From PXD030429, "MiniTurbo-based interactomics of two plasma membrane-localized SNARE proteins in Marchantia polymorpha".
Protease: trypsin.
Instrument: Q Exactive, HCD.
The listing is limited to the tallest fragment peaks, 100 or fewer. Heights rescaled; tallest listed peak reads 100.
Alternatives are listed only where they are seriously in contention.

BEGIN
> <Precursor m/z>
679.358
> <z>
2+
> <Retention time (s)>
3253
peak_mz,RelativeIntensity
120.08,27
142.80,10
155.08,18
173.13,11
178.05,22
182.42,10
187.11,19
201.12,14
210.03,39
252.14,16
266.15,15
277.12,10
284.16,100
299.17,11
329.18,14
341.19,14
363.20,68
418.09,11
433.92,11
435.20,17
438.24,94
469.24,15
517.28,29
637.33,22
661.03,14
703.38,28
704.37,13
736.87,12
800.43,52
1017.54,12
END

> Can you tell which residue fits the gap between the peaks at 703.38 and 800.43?
A residue mass of 97.05, that of proline (P), matches the observed gap of 97.05.

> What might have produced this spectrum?
TVQASAPPPAPGPPA (confidence 99%)

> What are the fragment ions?
int PG = 155.08, a2 = 173.13, y2 = 187.11, b2 = 201.12, int PGP = 252.14, y3-H2O = 266.15, y3 = 284.16, int VQA = 299.17, b3 = 329.18, y4 = 341.19, int APPP = 363.20, y5 = 438.24, b5-H2O = 469.24, int PPPAPG = 517.28, b7-H2O = 637.33, y8 = 703.38, y9 = 800.43, b11 = 1017.54

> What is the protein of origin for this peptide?
BAT2 N-terminal domain-containing protein (AXG93_4291s1000, A0A176VQG3), residues 244 to 258 (shared; other genes: 1).

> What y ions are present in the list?
y2, y3, y4, y5, y8 and y9.